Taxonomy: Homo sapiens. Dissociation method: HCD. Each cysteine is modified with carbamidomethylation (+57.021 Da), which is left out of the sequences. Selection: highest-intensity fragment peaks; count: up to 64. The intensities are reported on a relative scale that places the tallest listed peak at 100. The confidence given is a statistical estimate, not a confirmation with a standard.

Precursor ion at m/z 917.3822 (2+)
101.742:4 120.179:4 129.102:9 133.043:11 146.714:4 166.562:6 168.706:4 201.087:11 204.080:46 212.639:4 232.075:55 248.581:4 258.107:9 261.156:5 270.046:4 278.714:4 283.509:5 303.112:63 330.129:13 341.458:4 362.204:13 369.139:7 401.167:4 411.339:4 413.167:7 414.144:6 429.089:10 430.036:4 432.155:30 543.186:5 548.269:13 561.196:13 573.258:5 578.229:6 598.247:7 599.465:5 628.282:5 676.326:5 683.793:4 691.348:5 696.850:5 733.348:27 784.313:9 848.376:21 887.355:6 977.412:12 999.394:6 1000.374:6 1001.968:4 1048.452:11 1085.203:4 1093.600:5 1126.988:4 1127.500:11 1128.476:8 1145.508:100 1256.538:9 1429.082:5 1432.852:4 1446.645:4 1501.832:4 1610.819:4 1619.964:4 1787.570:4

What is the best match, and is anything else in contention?
CAAEEQPAEDGQGETNK (confidence 99%)

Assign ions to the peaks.
1145.508 = y11; 303.112 = b3; 232.075 = b2; 204.080 = a2; 432.155 = b4; 733.348 = y7; 848.376 = y8; 330.129 = AEE internal; 548.269 = y5; 561.196 = b5; 362.204 = y3; 977.412 = y9; 133.043 = a1; 1127.500 = y11-H2O; 1048.452 = y10; 201.087 = AE internal; 1256.538 = y12-NH3; 129.102 = y1-H2O; 258.107 = EQ internal; 1128.476 = y11-NH3; 598.247 = PAEDGQ internal; 413.167 = PAED internal; 414.144 = b4-H2O; 628.282 = y12-H2O++; 261.156 = y2; 573.258 = y11++; 543.186 = b5-H2O; 676.326 = y6; 401.167 = AAEE internal

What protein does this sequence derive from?
Translocation protein SEC63 homolog (SEC63, Q9UGP8), residues 490 to 506.

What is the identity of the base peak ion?
Peak m/z 1145.508 -> y11: the last 11 residues (PAEDGQGETNK), charge 1+.